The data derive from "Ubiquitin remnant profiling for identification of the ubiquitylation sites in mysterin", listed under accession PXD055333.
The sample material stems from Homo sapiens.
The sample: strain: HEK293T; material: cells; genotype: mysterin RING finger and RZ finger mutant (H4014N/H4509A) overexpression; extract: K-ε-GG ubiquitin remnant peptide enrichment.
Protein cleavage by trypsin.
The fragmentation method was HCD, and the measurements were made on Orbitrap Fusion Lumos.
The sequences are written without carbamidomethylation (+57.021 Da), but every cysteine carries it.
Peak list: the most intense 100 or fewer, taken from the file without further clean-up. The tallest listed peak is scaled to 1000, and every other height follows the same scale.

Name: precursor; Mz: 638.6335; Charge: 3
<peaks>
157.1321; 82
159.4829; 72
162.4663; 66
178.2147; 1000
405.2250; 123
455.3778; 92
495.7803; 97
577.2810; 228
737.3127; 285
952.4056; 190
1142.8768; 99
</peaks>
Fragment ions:
405.2250  y(3) +VMR
577.2810  y(5) +GD
737.3127  y(6) +C
952.4056  y(8) +SQ
Putative peptide: TGDGK(+114.04)ILYSQCGDVMR
Certainty: 90%
PTMs: a diglycine remnant of ubiquitin on K5
Calculated monoisotopic mass: 1912.8771 Da
Precursor error: +0.8 ppm
Bonds covered: 4 of 15
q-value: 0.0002
Taxon: Homo sapiens
Order taken from the database: T1-Y8, S9-Q10, G12-D13, V14-R16